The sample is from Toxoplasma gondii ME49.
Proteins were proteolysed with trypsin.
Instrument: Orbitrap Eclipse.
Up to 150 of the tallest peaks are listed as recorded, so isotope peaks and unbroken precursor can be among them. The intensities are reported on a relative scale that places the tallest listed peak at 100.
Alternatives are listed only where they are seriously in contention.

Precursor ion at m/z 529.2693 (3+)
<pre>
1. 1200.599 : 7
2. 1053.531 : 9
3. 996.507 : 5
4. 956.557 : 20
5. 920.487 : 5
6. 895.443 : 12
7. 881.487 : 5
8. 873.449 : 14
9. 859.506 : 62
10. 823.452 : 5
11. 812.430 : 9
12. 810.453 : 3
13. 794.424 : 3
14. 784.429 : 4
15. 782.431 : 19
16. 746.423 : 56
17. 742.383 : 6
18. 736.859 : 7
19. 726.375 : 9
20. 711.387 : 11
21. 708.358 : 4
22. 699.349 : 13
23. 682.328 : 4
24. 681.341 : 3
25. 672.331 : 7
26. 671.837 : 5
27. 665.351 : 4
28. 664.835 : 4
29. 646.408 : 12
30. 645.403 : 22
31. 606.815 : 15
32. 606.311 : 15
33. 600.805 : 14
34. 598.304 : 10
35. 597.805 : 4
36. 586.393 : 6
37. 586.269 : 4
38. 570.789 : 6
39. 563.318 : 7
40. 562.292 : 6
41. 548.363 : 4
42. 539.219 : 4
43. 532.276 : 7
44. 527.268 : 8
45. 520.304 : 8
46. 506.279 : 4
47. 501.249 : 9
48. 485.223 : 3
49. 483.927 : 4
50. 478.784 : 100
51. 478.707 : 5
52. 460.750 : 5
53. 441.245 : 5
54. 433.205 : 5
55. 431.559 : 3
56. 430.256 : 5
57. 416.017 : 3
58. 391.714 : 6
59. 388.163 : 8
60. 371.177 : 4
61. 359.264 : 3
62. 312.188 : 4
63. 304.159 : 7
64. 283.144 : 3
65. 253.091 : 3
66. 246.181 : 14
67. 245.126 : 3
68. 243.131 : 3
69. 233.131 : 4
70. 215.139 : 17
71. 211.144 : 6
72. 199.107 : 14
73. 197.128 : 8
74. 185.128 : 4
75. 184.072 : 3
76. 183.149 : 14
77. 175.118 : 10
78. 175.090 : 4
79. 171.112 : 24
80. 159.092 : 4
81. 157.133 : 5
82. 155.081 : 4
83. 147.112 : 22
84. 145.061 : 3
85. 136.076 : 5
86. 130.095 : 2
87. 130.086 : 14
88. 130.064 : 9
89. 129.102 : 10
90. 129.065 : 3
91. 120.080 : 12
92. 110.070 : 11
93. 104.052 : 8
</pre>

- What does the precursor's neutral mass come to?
  Computed: 1584.786 Da. Method: (m/z − 1.00728) × 3.

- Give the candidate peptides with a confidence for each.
  LGSGAFGDVHLVEER 99%

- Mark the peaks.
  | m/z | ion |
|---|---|
| 110.070 | immonium H |
| 120.080 | immonium F |
| 171.112 | b2 |
| 175.118 | y1 |
| 304.159 | y2 |
| 391.714 | y6(2+) |
| 433.205 | y3 |
| 441.245 | y7(2+) |
| 527.268 | y9(2+) |
| 532.276 | y4 |
| 600.805 | y10(2+) |
| 664.835 | y12(2+) |
| 699.349 | y13-H2O(2+) |
| 708.358 | y13(2+) |
| 736.859 | y14(2+) |
| 881.487 | y7 |
| 996.507 | y8 |
| 1053.531 | y9 |
| 1200.599 | y10 |